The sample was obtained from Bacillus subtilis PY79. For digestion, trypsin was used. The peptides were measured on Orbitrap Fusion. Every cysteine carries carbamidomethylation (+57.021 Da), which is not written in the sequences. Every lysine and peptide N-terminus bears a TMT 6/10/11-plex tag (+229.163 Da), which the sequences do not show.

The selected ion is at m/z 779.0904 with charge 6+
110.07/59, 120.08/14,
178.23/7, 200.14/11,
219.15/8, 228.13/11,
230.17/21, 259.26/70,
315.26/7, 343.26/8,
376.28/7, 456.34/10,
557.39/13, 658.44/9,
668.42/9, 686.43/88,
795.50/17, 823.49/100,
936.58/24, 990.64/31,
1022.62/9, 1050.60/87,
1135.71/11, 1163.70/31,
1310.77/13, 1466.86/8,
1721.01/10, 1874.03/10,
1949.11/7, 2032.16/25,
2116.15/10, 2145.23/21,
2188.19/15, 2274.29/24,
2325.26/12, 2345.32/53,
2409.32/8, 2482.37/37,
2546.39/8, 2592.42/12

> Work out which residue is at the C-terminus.
Lysine (K).

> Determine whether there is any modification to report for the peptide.
Yes; oxidation on M22.

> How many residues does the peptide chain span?
32 residues.

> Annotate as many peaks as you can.
  110.07 imm(H)
  120.08 imm(F)
  200.14 int LN-CO
  228.13 int LN
  230.17 whole tag
  315.26 a1+
  343.26 b1+
  376.28 y1+
  456.34 b2+
  557.39 b3+
  658.44 a4+
  668.42 b4-H2O+
  686.43 b4+
  795.50 a5+
  823.49 b5+
  936.58 b6+
  990.64 y4+
  1135.71 a8+
  1163.70 b8+
  1310.77 b9+
  1466.86 b11+
  1721.01 y8+
  1949.11 y10+
  2032.16 y11-CH4SO+
  2145.23 y12-CH4SO+
  2274.29 y13-CH4SO+
  2345.32 y14-CH4SO+
  2409.32 y14+
  2482.37 y15-CH4SO+
  2546.39 y15+

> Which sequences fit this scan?
ILTEHLNIFVGLTDEAQHAEIM[Oxidation]VEKEEDQKEK
Probability correct: 99%

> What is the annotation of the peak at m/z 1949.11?
What appears at m/z 1949.11 is y10+, namely the last 10 residues (VEKEEDQKEK), charge 1+.

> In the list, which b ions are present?
b1, b2, b3, b4, b5, b6, b8, b9 and b11.

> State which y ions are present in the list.
y1, y4, y8, y10, y14 and y15.